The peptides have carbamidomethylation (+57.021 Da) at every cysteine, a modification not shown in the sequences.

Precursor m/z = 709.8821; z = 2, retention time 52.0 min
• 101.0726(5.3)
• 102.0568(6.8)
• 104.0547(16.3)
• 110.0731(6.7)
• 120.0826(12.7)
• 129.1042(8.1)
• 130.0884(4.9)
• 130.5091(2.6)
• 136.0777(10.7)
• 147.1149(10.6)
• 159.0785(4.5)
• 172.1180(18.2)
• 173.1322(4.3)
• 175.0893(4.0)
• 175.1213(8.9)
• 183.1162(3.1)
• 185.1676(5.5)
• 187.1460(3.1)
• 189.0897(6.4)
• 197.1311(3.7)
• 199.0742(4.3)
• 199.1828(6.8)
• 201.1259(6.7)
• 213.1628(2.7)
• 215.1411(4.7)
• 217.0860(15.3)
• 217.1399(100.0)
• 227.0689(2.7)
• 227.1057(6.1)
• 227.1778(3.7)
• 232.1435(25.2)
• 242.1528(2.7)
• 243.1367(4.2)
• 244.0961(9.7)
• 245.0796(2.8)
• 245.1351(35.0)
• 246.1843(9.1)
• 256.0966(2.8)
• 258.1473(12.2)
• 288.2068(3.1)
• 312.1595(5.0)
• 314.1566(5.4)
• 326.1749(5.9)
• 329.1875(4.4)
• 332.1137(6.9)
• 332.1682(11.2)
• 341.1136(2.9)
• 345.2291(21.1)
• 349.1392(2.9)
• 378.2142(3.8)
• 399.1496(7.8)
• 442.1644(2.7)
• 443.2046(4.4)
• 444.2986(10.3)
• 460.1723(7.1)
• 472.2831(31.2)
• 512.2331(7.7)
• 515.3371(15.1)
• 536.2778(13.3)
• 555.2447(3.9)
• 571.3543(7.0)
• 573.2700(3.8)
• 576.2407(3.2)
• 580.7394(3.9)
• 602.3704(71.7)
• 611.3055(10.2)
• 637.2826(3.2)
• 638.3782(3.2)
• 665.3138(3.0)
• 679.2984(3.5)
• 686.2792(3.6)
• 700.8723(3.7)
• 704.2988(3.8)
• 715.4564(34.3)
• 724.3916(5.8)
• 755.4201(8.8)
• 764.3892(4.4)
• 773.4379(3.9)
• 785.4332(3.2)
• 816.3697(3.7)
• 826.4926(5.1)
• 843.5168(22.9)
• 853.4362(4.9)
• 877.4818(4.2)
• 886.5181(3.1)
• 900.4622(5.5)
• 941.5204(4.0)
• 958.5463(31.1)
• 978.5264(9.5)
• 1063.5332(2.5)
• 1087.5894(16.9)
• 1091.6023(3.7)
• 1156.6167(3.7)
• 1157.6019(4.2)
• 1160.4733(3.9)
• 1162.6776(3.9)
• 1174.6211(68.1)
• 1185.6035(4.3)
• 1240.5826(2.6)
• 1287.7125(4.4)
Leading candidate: MLSEDQISAVIGR, very strong
Monoisotopic mass: 1417.7235 Da
Precursor mass error: +18.4 ppm
Bond coverage: 12 of 12
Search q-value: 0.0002
Observed mass: 1417.750 Da
Annotated peaks:
101.0726 Imm-Q
102.0568 Imm-E
104.0547 Imm-M
173.1322 int. LS-28
175.1213 y1
183.1162 int. LS-18
185.1676 int. VI-28
189.0897 int. SE-28
199.0742 int. SE-18
201.1259 int. LS
213.1628 int. VI
217.0860 int. SE
217.1399 a2
227.0689 int. ED-18
232.1435 y2
242.1528 int. QI
244.0961 int. DQ
245.0796 int. ED
245.1351 b2
314.1566 b3-18
332.1137 int. SED
332.1682 b3
345.2291 y3
443.2046 b4-18
444.2986 y4
460.1723 int. SEDQ
515.3371 y5
576.2407 b5
602.3704 y6
700.8723 precursor-18^2
704.2988 b6
715.4564 y7
826.4926 y8-17
843.5168 y8
941.5204 y9-17
958.5463 y9
1087.5894 y10
1156.6167 y11-18
1157.6019 y11-17
1174.6211 y11
1287.7125 y12
Apparently also in the isolation window: TGVALTLVEPYEK (2+), giving y1 147.1149, b2 159.0785, b3 258.1473, b4 329.1875, y4 536.2778, y6 764.3892, y7 877.4818, y8 978.5264

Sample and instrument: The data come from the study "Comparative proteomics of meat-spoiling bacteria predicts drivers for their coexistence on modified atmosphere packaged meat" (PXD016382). Sample conditions: material: bacterial cells; medium: meat simulation medium; time: exponential growth phase. The digestion used trypsin. Which instrument and fragmentation? Q Exactive HF-X and HCD.